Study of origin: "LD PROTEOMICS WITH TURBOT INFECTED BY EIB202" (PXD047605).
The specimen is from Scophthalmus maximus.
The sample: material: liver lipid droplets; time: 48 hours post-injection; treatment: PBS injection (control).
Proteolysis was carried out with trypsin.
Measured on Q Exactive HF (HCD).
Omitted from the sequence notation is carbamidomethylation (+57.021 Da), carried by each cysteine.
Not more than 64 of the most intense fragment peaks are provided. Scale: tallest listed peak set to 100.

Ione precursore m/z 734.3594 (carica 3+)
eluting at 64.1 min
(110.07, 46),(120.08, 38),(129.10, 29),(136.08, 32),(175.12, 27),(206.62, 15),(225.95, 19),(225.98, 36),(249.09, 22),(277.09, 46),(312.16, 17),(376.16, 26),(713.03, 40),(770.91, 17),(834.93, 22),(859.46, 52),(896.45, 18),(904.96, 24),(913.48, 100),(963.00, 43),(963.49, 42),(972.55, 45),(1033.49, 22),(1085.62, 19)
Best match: M(ox)EVGTQAMDHLINILQTDR
Confidence: strong
Could also be: none close
PTMs: oxidation on M1; Theoretical neutral mass: 2200.0616 Da; Precursor mass error: -2.4 ppm; Intensity explained: 64%; Bonds covered: 6 of 18; Residues the ladder does not order: M1-E2, G4-H10, N13-D18
Fragment matches:
m/z 110.07: immonium H
m/z 175.12: y1
m/z 249.09: a2
m/z 277.09: b2
m/z 312.16: b3-CH4SO
m/z 376.16: b3
m/z 713.03: p-CH4SO(3+)
m/z 859.46: y7
m/z 904.96: y16-NH3(2+)
m/z 913.48: y16(2+)
m/z 963.00: y17(2+)
m/z 972.55: y8
m/z 1085.62: y9